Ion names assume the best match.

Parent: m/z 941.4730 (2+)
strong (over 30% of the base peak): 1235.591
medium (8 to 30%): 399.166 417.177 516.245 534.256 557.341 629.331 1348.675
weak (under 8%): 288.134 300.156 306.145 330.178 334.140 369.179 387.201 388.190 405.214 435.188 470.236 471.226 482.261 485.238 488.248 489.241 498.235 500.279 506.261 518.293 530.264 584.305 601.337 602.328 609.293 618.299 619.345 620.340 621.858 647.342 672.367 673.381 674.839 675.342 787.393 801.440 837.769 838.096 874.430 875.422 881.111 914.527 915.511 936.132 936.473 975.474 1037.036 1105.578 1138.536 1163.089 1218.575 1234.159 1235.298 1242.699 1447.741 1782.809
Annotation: y_11+ at 1235.591 | y_12+ at 1348.675 | y_5+ at 557.341 | b_5-H2O+ at 516.245 | b_4-H2O+ at 417.177 | b_6-H2O+ at 629.331 | b_5+ at 534.256 | y_11++ at 618.299 | y_6+ at 672.367 | y_9+ at 975.474 | b_4+ at 435.188 | a_5+ at 506.261 | y_12++ isotope at 675.342 | a_6+ at 619.345 | b_6+ at 647.342 | y_8+ at 874.430 | y_12++ at 674.839 | y_13+ at 1447.741 | y_10+ at 1138.536 | b_3+ at 334.140 | a_3+ at 306.145 | internal GFTV at 405.214 | y_3-NH3+ at 330.178 | y_11-NH3+ at 1218.575 | y_7+ at 787.393 | y_11-H2O++ at 609.293
Match: EGFTVLPYTSDDPITAR - 0.90
Chemical formula: C84H128N20O29
Calculated monoisotopic mass: 1880.9156 Da
Share of listed intensity explained: 73%
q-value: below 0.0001
Source protein: Thiazole synthase (thiG, Q1D7A6)
Location: 129-145
Species: Myxococcus xanthus
Observed mass: 1880.931 Da
Residues the ladder does not order: E1-F3, P13-R17

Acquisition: The analysed material came from Myxococcus xanthus DK 1622. Sample details: strain: DK1622 background; material: cells. The peptides result from digestion with trypsin. Fragment spectra were generated by HCD and measured on Orbitrap Exploris 480.